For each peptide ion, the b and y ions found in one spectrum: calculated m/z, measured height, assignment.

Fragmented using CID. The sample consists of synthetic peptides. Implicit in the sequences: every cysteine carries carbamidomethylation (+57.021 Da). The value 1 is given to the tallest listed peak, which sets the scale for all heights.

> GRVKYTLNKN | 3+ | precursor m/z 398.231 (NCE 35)
(530.817;1.00) "b9++"
(441.293;0.65) "b4"
(302.682;0.60) "b5++"
(375.199;0.40) "y3"
(488.283;0.40) "y4"
(589.330;0.35) "y5"
(376.701;0.30) "y6++"
(490.282;0.25) "y8++"
(353.206;0.20) "b6++"
(133.061;0.10) "y1"
(214.130;0.10) "b2"
(295.169;0.10) "y5++"
(313.198;0.10) "b3"
(466.769;0.10) "b8++"
(604.357;0.10) "b5"
(752.394;0.05) "y6"

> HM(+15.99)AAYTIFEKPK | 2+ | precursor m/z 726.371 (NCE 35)
(1167.641;1.00) "y10"
(657.842;0.65) "y11++"
(1080.482;0.54) "b9"
(1208.577;0.38) "b10"
(648.372;0.35) "y5"
(862.503;0.31) "y7"
(1025.567;0.31) "y8"
(1096.604;0.31) "y9"
(653.318;0.27) "b11++"
(244.166;0.23) "y2"
(285.102;0.19) "b2"
(372.261;0.19) "y3"
(691.287;0.19) "b6"
(804.371;0.19) "b7"
(951.439;0.19) "b8"
(1314.676;0.19) "y11"
(381.231;0.15) "y6++"
(590.239;0.15) "b5"
(604.792;0.15) "b10++"
(761.456;0.15) "y6"
(356.139;0.12) "b3"
(427.176;0.12) "b4"
(501.303;0.12) "y4"
(584.324;0.12) "y10++"
(1305.630;0.12) "b11"
(548.805;0.08) "y9++"
(476.223;0.04) "b8++"
(513.287;0.04) "y8++"

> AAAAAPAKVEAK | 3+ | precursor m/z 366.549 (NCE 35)
(478.282;1.00) "y10++"
(513.801;0.11) "y11++"
(143.081;0.07) "b2"
(442.764;0.07) "y9++"
(407.245;0.03) "y8++"
(218.150;0.02) "y2"
(214.119;0.01) "b3"
(371.727;0.01) "y7++"

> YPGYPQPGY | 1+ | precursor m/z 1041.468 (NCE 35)
(706.320;1.00) "b6"
(561.267;0.64) "y5"
(336.155;0.41) "y3"
(878.404;0.22) "y8"
(860.394;0.12) "b8"
(481.208;0.10) "b4"
(724.330;0.10) "y6"
(781.352;0.10) "y7"
(578.261;0.04) "b5"
(318.145;0.03) "b3"
(803.372;0.03) "b7"

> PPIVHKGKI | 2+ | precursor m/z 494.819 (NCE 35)
(429.271;1.00) "b8++"
(446.292;0.88) "y8++"
(681.441;0.16) "y6"
(672.419;0.15) "b6"
(891.577;0.13) "y8"
(582.372;0.12) "y5"
(445.313;0.10) "y4"
(544.324;0.10) "b5"
(407.265;0.09) "b4"
(317.218;0.08) "y3"
(794.525;0.08) "y7"
(308.197;0.06) "b3"
(336.713;0.06) "b6++"
(260.197;0.05) "y2"
(397.766;0.05) "y7++"
(729.441;0.05) "b7"
(195.113;0.03) "b2"
(365.224;0.03) "b7++"
(341.224;0.02) "y6++"
(857.536;0.01) "b8"

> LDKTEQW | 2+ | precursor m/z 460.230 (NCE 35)
(715.362;1.00) "b6"
(691.341;0.59) "y5"
(205.097;0.56) "y1"
(229.118;0.26) "b2"
(806.368;0.21) "y6"
(587.304;0.17) "b5"
(333.156;0.11) "y2"
(357.213;0.10) "b3"
(563.246;0.09) "y4"
(358.185;0.08) "b6++"
(346.174;0.02) "y5++"